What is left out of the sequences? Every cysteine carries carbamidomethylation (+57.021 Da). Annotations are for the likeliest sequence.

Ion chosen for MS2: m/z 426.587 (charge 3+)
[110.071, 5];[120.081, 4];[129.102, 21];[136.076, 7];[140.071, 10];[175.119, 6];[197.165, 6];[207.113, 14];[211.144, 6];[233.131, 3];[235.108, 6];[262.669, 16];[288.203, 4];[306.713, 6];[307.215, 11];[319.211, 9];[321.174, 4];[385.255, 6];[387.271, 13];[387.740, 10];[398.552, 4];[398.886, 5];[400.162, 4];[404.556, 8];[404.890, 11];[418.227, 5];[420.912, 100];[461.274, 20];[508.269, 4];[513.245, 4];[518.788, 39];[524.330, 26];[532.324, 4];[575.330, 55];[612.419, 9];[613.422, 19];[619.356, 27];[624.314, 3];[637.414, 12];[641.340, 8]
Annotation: imm(H) (110.071), imm(F) (120.081), y1 (175.119), y4 2+ (262.669), y2 (288.203), y5 2+ (319.211), b5 2+ (321.174), y3 (387.271), y6 2+ (387.740), DFH internal (400.162), prec-NH3 3+ (420.912), y7 2+ (461.274), IDFH internal (513.245), y8 2+ (518.788), y4 (524.330), y9 2+ (575.330), b5-NH3 (624.314), y5 (637.414), b5 (641.340)
Leading candidate: KIDFHLHVLR, probability 0.99
Share of listed intensity explained: 64%
Backbone bonds with an ion: 9 of 9
Precursor neutral mass: 1276.739 Da
Order not shown by the fragments: none

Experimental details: Recorded for this sample: run type: standard. Fragmentation: HCD. No biological sample was used; the peptides were synthesised.